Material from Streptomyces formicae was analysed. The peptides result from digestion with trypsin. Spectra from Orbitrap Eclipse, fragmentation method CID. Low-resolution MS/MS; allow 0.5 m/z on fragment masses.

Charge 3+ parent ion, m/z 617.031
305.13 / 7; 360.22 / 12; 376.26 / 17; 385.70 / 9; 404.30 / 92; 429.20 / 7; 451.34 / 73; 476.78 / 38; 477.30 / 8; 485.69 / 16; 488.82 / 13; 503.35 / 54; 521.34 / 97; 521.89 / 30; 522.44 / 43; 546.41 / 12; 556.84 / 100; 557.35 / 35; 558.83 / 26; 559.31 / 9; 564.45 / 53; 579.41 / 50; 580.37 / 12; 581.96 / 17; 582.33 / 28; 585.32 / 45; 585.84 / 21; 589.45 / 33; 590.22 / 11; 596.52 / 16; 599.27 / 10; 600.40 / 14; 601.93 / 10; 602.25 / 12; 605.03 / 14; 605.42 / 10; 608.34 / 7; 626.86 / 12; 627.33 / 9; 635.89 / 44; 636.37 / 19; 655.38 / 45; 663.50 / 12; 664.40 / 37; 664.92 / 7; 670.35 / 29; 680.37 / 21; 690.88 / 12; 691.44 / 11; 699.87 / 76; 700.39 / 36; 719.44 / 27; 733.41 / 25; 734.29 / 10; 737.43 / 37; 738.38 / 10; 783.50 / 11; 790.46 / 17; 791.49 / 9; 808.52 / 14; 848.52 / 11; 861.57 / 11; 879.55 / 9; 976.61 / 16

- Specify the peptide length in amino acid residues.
  14 residues in total.

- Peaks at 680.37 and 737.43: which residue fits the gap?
  The match is glycine (G): gap 57.06, residue mass 57.02.

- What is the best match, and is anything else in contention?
  1) [TMTpro]-GTHVASIAAGTGAK[TMTpro] (prob. 0.99)

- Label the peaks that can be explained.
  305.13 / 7 ?; 360.22 / 12 ?; 376.26 / 17 ?; 385.70 / 9 ?; 404.30 / 92 ?; 429.20 / 7 b6++; 451.34 / 73 y1; 476.78 / 38 ?; 477.30 / 8 ?; 485.69 / 16 ?; 488.82 / 13 ?; 503.35 / 54 ?; 521.34 / 97 b8++; 521.89 / 30 ?; 522.44 / 43 ?; 546.41 / 12 ?; 556.84 / 100 b9++; 557.35 / 35 ?; 558.83 / 26 ?; 559.31 / 9 ?; 564.45 / 53 ?; 579.41 / 50 y3; 580.37 / 12 y3 isotope; 581.96 / 17 ?; 582.33 / 28 b3-H2O; 585.32 / 45 b10++; 585.84 / 21 ?; 589.45 / 33 ?; 590.22 / 11 ?; 596.52 / 16 ?; 599.27 / 10 ?; 600.40 / 14 b3; 601.93 / 10 ?; 602.25 / 12 ?; 605.03 / 14 ?; 605.42 / 10 ?; 608.34 / 7 ?; 626.86 / 12 b11-H2O++; 627.33 / 9 ?; 635.89 / 44 b11++; 636.37 / 19 ?; 655.38 / 45 ?; 663.50 / 12 ?; 664.40 / 37 b12++; 664.92 / 7 ?; 670.35 / 29 ?; 680.37 / 21 y4; 690.88 / 12 b13-H2O++; 691.44 / 11 ?; 699.87 / 76 b13++; 700.39 / 36 ?; 719.44 / 27 y5-H2O; 733.41 / 25 ?; 734.29 / 10 ?; 737.43 / 37 y5; 738.38 / 10 y5 isotope; 783.50 / 11 ?; 790.46 / 17 y6-H2O; 791.49 / 9 ?; 808.52 / 14 y6; 848.52 / 11 ?; 861.57 / 11 ?; 879.55 / 9 y7; 976.61 / 16 ?

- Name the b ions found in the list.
  b3, b6, b8, b9, b10, b11, b12 and b13.

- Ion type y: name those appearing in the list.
  y1, y3, y4, y5, y6 and y7.

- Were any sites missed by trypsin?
  No.

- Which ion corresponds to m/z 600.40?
  Peak at m/z 600.40, assigned b3: the first 3 residues (GTH), charge 1+.